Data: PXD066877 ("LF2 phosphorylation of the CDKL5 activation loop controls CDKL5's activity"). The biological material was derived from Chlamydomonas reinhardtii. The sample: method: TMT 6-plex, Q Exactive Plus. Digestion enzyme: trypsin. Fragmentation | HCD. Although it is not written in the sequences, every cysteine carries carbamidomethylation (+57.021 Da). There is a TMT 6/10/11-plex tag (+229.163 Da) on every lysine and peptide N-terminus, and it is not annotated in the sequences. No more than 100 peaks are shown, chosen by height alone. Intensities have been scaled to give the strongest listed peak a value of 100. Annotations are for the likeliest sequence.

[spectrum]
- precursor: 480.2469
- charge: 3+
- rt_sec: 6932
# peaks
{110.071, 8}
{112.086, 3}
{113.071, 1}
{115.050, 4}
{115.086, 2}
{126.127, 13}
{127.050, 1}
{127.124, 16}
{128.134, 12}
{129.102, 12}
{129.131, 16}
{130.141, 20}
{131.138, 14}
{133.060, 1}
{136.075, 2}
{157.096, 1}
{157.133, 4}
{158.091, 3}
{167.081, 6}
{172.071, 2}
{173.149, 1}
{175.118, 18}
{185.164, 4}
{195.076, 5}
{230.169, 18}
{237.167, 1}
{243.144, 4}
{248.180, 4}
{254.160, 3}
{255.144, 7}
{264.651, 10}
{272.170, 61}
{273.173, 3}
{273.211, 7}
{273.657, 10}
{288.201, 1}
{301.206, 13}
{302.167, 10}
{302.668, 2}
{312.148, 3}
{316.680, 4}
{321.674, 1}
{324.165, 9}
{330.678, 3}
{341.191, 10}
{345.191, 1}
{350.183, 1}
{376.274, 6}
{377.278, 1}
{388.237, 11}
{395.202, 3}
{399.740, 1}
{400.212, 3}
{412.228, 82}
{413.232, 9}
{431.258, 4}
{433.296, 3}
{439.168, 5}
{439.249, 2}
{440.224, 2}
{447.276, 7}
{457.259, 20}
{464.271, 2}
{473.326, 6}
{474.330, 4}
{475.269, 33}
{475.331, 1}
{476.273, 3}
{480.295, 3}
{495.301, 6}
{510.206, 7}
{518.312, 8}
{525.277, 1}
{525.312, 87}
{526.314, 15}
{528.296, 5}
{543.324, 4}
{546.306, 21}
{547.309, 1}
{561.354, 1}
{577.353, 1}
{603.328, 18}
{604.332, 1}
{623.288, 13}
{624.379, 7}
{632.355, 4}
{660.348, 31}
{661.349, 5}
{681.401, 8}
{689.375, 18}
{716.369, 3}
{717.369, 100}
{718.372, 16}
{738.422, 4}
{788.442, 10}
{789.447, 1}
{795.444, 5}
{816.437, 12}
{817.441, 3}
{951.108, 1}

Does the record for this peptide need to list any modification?
Reportable modification: yes; phosphorylation on S11.

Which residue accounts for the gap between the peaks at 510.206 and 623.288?
A residue mass of 113.084, that of leucine or isoleucine (L/I), matches the observed gap of 113.082.

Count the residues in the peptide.
Residues: 13.

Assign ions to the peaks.
112.086 [immonium R-NH3], 115.050 [int GG], 126.127 [reporter], 127.124 [reporter], 128.134 [reporter], 129.102 [int GV-CO], 129.131 [reporter], 130.141 [reporter], 131.138 [reporter], 157.096 [int GV], 158.091 [y1-NH3], 172.071 [int GGG], 175.118 [y1], 230.169 [intact tag], 254.160 [y2-H2O], 255.144 [y2-NH3], 272.170 [y2], 273.173 [y2 M+1], 273.211 [a1], 301.206 [b1], 312.148 [y5++], 341.191 [y3-H3PO4], 388.237 [b2], 412.228 [y4-H3PO4], 413.232 [y4-H3PO4 M+1], 439.168 [y3], 447.276 [a3], 457.259 [b3-H2O], 475.269 [b3], 476.273 [b3 M+1], 510.206 [y4], 518.312 [a4], 525.312 [y5-H3PO4], 526.314 [y5-H3PO4 M+1], 528.296 [b4-H2O], 546.306 [b4], 547.309 [b4 M+1], 603.328 [b5], 604.332 [b5 M+1], 623.288 [y5], 624.379 [y6-H3PO4], 632.355 [a6], 660.348 [b6], 661.349 [b6 M+1], 681.401 [y7-H3PO4], 689.375 [a7], 717.369 [b7], 718.372 [b7 M+1], 738.422 [y8-H3PO4], 788.442 [a8], 789.447 [a8 M+1], 795.444 [y9-H3PO4], 816.437 [b8], 817.441 [b8 M+1]

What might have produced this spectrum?
ASSAGGGVLAS(ph)PR (prob. 99%)

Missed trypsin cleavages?
Missed cleavages: none.

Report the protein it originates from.
Uncharacterized protein (CHLRE_03g177650v5, A0A2K3DXH6), residues 1281 to 1293.

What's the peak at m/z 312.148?
m/z 312.148 corresponds to y5++, i.e. the last 5 residues (LASPR), charge 2+.

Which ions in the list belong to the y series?
y1, y2, y3, y4 and y5.